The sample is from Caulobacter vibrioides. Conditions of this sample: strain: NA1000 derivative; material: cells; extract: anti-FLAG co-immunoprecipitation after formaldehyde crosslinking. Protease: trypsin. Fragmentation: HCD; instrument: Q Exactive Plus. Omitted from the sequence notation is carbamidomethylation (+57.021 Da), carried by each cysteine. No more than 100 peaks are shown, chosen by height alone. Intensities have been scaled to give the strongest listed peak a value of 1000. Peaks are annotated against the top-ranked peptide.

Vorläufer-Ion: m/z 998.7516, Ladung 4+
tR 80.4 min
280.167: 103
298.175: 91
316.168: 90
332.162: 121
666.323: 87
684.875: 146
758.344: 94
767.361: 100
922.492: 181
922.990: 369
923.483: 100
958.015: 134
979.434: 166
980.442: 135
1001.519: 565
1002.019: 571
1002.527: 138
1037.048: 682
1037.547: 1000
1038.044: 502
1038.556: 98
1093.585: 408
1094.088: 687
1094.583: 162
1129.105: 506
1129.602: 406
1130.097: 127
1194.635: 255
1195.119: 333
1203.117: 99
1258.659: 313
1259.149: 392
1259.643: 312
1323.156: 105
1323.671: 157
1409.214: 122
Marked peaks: 684.875 is y12++ | 922.492 is y16++ | 958.015 is y17++ | 1001.519 is y18++ | 1037.048 is y19++ | 1093.585 is y20++ | 1129.105 is y21++ | 1194.635 is y22++ | 1258.659 is y24++ | 1323.156 is y25++ | 1409.214 is y27++ | 332.162 is b3+ | 979.434 is b9+ | 280.167 is int(PVT-H2O) | 298.175 is int(PVT) | 316.168 is int(MAL) | 922.990 is y16++ isotope | 923.483 is y16++ 2nd isotope | 980.442 is b9+ isotope | 1002.019 is y18++ isotope | 1002.527 is y18++ 2nd isotope | 1037.547 is y19++ isotope | 1038.044 is y19++ 2nd isotope | 1094.088 is y20++ isotope | 1094.583 is y20++ 2nd isotope | 1129.602 is y21++ isotope | 1130.097 is y21++ 2nd isotope
Top candidate: M[Oxidation]IAWFGGAEPVTAEGAMALASAYQAIGQNPQATDLIRR, very likely
Modified residues: oxidation on M1
Calculated monoisotopic mass: 3990.9720 Da
Cleavages seen: 13 of 37
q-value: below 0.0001
Organism: Caulobacter vibrioides
Stretches of unproven order: M1-A3, W4-E9, P10-V11, T12-A13, G15-A16, Y23-I26, G27-R38